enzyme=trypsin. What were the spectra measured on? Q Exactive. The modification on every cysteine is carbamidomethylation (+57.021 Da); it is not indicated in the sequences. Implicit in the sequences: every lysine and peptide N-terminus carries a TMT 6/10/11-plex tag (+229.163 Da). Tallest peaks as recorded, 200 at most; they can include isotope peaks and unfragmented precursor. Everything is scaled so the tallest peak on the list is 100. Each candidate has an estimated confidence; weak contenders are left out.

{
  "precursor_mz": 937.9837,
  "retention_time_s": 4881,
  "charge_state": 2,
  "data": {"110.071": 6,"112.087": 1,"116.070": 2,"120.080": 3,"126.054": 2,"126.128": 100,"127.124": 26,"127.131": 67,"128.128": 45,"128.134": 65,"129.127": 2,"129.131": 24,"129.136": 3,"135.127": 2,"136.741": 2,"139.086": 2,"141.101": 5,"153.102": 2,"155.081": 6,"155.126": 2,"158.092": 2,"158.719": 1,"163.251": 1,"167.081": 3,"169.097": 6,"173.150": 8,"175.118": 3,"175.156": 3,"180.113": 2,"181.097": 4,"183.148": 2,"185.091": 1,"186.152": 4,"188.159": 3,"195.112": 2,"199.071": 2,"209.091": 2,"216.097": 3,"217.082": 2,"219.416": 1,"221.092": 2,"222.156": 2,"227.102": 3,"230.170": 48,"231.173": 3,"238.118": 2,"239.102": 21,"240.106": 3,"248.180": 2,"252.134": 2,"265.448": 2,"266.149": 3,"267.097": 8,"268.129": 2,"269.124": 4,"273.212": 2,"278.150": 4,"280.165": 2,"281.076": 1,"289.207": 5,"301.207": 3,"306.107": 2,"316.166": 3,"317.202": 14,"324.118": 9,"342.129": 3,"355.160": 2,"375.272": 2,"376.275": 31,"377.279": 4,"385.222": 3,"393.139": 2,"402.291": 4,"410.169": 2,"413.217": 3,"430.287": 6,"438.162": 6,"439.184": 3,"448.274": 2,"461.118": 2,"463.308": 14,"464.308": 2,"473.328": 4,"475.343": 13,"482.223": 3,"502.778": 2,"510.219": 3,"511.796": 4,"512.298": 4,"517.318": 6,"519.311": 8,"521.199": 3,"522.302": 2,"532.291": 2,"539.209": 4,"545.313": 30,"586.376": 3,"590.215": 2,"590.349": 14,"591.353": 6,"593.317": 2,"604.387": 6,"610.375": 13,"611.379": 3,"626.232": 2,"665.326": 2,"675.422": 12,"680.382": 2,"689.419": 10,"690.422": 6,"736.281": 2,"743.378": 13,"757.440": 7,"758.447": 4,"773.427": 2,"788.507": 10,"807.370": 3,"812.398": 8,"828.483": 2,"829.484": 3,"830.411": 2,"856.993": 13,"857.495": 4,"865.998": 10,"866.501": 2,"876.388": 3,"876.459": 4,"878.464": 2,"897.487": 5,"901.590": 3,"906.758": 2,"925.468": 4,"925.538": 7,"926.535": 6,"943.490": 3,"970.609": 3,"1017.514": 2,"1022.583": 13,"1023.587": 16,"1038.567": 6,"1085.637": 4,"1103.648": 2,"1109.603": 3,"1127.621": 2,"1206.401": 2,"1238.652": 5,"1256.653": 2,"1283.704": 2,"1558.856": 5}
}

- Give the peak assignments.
  - 126.13: tag reporter
- 127.12: tag reporter
- 127.13: tag reporter
- 128.13: tag reporter
- 128.13: tag reporter
- 129.13: tag reporter
- 129.13: tag reporter
- 129.14: tag reporter
- 230.17: intact tag
- 231.17: intact tag 13C
- 289.21: a1
- 317.20: b1
- 376.28: y1
- 377.28: y1 13C
- 402.29: a2
- 430.29: b2
- 475.34: y2
- 517.32: a3
- 545.31: b3
- 586.38: y3-H2O
- 604.39: y3
- 675.42: y4
- 743.38: b5-CH4SO
- 788.51: y5
- 807.37: b5
- 876.39: b6-H3PO4
- 901.59: y6
- 970.61: y7-H3PO4
- 1085.64: y8-H3PO4

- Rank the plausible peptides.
  SLDM[+15.9949]DS[+79.9663]IIAEVK 99%

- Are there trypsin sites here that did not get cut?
  There are none.

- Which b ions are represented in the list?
  b1, b2, b3 and b5.